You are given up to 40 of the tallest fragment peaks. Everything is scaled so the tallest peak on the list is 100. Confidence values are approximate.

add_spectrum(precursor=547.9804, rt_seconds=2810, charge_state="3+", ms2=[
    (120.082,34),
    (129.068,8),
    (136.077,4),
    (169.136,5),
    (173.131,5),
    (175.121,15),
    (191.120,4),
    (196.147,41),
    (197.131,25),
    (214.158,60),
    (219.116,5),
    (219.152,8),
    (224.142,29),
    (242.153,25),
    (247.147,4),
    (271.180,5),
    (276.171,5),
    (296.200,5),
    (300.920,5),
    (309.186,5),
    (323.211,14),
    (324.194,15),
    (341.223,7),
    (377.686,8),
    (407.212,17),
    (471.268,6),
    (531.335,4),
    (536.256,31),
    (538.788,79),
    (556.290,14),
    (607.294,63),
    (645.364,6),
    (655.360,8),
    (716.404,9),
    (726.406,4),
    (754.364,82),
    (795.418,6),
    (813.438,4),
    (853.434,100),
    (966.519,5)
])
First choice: RANVDVASLANVADVK
Est. probability: 90%
Mods: none
Elemental formula: C69H120N22O24
Monoisotopic mass: 1640.8846 Da
Explained intensity: 6%
Bond coverage: 5 of 15
Neutral mass: 1640.919 Da
Stretches of unproven order: R1-D5, A7-S8, N11-K16
Peak annotations:
556.290  b5
716.404  y7
655.360  b6
795.418  b8-H2O
645.364  y6
813.438  b8
Apparently also in the isolation window: QIVFAEMTR/2 at m/z 547.80, with y1 175.121, b2 242.153, y2 276.171, b3 341.223, y3 407.212, y4 536.256, y5 607.294, y6 754.364, y7 853.434, y8 966.519

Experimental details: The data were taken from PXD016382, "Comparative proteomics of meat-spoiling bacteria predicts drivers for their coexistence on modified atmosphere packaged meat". Cleaved with trypsin. Instrument: Q Exactive HF-X (fragmentation by HCD).